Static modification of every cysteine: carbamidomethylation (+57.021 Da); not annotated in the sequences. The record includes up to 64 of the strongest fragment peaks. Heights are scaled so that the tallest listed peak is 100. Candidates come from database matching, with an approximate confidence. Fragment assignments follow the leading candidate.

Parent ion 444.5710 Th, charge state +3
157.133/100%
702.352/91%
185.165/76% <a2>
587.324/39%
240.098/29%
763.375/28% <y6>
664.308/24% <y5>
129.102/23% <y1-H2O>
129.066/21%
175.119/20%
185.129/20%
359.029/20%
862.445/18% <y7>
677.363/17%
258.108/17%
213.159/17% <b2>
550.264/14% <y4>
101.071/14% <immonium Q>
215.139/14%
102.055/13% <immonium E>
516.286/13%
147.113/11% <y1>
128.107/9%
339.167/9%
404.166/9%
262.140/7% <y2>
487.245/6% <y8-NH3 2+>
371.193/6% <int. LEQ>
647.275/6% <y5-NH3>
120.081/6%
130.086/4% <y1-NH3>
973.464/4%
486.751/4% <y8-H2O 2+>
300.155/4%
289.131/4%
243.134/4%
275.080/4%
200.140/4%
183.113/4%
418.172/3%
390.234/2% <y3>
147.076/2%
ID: VLEQVVNCKDK, probability 99%
Modified residues: only the fixed ones; Molecular formula: C56H98N16O19S; Monoisotopic mass: 1330.6915 Da; Precursor error: -0.2 ppm; Share of listed intensity explained: 37%; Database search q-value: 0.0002; Neutral mass: 1330.691 Da

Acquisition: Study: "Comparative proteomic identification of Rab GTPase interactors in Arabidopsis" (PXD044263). The biological source of the sample is Arabidopsis thaliana. Recorded for this sample: strain: Col-0; material: roots; treatment: naphthyl acetic acid; dose: 5 µM; time: 3 days after treatment (17 days growth); medium: 0.3x Murashige and Skoog, 1% sucrose, liquid; extract: anti-GFP co-immunoprecipitation of crosslinked microsomes. Digestion was done with trypsin. Run on Q Exactive.